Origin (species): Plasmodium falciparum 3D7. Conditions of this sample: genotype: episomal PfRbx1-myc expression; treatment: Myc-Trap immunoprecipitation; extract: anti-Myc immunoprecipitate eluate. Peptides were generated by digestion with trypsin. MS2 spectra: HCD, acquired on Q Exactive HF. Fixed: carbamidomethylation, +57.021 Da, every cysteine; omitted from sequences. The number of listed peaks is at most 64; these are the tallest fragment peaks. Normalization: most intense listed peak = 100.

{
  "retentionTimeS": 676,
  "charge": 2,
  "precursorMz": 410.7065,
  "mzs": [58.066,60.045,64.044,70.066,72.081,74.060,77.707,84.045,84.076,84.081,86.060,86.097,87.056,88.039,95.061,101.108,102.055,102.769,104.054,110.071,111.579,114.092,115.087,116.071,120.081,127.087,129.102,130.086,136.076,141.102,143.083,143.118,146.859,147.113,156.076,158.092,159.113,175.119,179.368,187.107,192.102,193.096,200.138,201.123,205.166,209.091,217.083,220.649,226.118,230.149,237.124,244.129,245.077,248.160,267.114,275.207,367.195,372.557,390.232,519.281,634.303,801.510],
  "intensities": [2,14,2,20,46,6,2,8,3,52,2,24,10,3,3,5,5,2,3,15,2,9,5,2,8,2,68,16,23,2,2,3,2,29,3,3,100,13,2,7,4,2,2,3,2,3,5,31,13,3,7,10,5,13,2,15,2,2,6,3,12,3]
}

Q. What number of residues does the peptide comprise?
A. 7 residues.

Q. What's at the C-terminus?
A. Lysine [K].

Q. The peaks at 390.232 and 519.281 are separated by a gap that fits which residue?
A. The observed gap, 129.049, agrees with the residue mass of glutamate (E), 129.043.

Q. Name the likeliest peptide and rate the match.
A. SVDEKDK - 0.95

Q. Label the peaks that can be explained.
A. 60.045 -> a1, 72.081 -> immonium V, 84.045 -> immonium E-H2O, 84.081 -> immonium K-NH3, 88.039 -> immonium D, 101.108 -> immonium K, 102.055 -> immonium E, 129.102 -> y1-H2O, 130.086 -> y1-NH3, 147.113 -> y1, 159.113 -> a2, 187.107 -> b2, 244.129 -> y2-H2O, 367.195 -> y6^2, 390.232 -> y3, 519.281 -> y4, 634.303 -> y5

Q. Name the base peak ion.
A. m/z 159.113 is due to a2, that is, the first 2 residues (SV), charge 1+, minus CO.